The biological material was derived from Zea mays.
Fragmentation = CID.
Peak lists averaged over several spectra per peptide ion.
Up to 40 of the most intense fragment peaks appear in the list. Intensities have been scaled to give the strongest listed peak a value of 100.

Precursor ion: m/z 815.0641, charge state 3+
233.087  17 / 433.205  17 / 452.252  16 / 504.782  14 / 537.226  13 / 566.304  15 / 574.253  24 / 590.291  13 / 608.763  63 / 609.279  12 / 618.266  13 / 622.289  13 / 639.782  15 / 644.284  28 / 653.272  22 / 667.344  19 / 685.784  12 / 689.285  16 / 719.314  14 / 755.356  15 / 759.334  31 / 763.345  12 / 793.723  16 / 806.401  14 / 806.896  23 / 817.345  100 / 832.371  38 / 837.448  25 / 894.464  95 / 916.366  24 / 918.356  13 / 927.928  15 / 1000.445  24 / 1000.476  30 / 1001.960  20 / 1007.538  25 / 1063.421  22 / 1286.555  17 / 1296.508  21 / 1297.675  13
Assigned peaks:
* 452.252 = y(4)
* 566.304 = y(5) +N
* 667.344 = y(6) +T
* 837.448 = y(8) +GL
* 894.464 = y(9) +G
* 1007.538 = y(10) +L
* 806.401 = y(16)(2+)
* 927.928 = y(18)(2+) +QD
* 832.371 = b(8)
* 1000.476 = b(10) +PA
* 793.723 = precursor-CH4SO(3+)
* 806.896 = y(16)(2+) 13C
Top candidate: LGSALM[Oxidation]QDPAM[Oxidation]SAMLGGLTNPAHK
How sure: 65%
Alternatives: LGSALM[Oxidation]QDPAMSAM[Oxidation]LGGLTNPAHK [25%]